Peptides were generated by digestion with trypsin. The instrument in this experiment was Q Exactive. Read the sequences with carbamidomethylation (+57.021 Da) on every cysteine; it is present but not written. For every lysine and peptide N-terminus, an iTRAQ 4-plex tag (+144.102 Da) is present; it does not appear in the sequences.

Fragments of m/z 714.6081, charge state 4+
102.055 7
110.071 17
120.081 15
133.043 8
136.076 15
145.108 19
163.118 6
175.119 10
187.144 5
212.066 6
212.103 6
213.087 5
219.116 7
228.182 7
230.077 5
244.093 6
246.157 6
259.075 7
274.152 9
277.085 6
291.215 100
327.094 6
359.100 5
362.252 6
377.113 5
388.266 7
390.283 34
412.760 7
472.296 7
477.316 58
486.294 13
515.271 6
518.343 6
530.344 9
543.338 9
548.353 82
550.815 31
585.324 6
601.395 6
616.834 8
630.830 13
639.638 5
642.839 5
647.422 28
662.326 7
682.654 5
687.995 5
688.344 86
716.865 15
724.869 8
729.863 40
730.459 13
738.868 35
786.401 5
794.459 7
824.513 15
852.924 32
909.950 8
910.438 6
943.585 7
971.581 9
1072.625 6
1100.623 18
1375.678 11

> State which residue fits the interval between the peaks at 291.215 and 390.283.
The gap amounts to 99.068; the matching residue is valine (V) at residue mass 99.068.

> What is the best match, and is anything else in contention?
EIRPLAFECDTLDNNEM(ox)VASVK
Conf.: 0.99

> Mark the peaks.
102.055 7 immonium E
110.071 17 ?
120.081 15 immonium F
133.043 8 immonium C(cam)
136.076 15 ?
145.108 19 intact tag
163.118 6 ?
175.119 10 ?
187.144 5 ?
212.066 6 ?
212.103 6 ?
213.087 5 ?
219.116 7 ?
228.182 7 ?
230.077 5 int. DN
244.093 6 int. NE
246.157 6 a1
259.075 7 int. EM(ox)-H2O
274.152 9 b1
277.085 6 int. EM(ox)
291.215 100 y1
327.094 6 ?
359.100 5 int. CDT-H2O
362.252 6 ?
377.113 5 int. CDT
388.266 7 ?
390.283 34 y2
412.760 7 b6^2
472.296 7 ?
477.316 58 y3
486.294 13 b7^2
515.271 6 ?
518.343 6 ?
530.344 9 y4-H2O
543.338 9 b3
548.353 82 y4
550.815 31 b8^2
585.324 6 ?
601.395 6 ?
616.834 8 ?
630.830 13 b9^2
639.638 5 ?
642.839 5 ?
647.422 28 y5
662.326 7 ?
682.654 5 ?
687.995 5 ?
688.344 86 b10^2
716.865 15 ?
724.869 8 ?
729.863 40 b11-H2O^2
730.459 13 y6-CH4SO
738.868 35 b11^2
786.401 5 b12-H2O^2
794.459 7 y6
824.513 15 b6
852.924 32 b13^2
909.950 8 b14^2
910.438 6 ?
943.585 7 a7
971.581 9 b7
1072.625 6 a8
1100.623 18 b8
1375.678 11 b10

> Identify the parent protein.
Sperm acrosome membrane-associated protein 1 (Spaca1, Q9DA48), residues 185 to 206.

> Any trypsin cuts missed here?
No.

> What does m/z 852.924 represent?
m/z 852.924 is labelled b13^2, which refers to the first 13 residues (EIRPLAFECDTLD), charge 2+.

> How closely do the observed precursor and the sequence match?
The calculated m/z is 714.6094, so the error is -1.8 ppm.